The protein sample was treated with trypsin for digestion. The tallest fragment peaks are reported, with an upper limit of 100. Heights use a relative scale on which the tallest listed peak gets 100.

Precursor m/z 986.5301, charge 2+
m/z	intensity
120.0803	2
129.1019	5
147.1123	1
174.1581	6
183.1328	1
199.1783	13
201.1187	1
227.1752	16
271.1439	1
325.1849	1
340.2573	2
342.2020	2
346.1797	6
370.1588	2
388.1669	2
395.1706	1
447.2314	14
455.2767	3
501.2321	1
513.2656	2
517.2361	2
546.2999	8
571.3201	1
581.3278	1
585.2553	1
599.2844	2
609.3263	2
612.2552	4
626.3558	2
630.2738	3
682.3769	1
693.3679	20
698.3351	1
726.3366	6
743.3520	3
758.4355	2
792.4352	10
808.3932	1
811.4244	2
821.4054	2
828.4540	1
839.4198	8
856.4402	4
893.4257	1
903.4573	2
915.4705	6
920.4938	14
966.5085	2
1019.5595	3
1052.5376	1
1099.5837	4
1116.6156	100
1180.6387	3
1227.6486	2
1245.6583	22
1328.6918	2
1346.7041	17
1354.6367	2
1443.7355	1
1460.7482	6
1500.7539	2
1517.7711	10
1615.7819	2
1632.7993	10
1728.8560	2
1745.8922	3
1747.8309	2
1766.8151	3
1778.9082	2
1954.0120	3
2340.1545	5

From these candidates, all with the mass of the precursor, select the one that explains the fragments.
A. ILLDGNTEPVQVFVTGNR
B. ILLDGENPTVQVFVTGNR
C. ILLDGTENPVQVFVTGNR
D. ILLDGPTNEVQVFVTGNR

A, namely ILLDGNTEPVQVFVTGNR. Series b and y, matched ions: 18 for A, 15 for B, 16 for C and 14 for D.

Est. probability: 0.99
Fragment matches: Imm-F at 120.0803, a2 at 199.1783, b2 at 227.1752, int. PVQ at 325.1849, b3 at 340.2573, int. LLD at 342.2020, y3 at 346.1797, y4 at 447.2314, y5 at 546.2999, int. PVQVF at 571.3201, b6-NH3 at 609.3263, b6 at 626.3558, y6 at 693.3679, y7 at 792.4352, y15-NH3²⁺ at 808.3932, b8-NH3 at 839.4198, b8 at 856.4402, y8 at 920.4938, y9 at 1019.5595, y10-NH3 at 1099.5837, y10 at 1116.6156, y11-H2O at 1227.6486, y11 at 1245.6583, y12-H2O at 1328.6918, y12 at 1346.7041, y13 at 1460.7482, y14-NH3 at 1500.7539, y14 at 1517.7711, y15-NH3 at 1615.7819, y15 at 1632.7993, y16-NH3 at 1728.8560, y16 at 1745.8922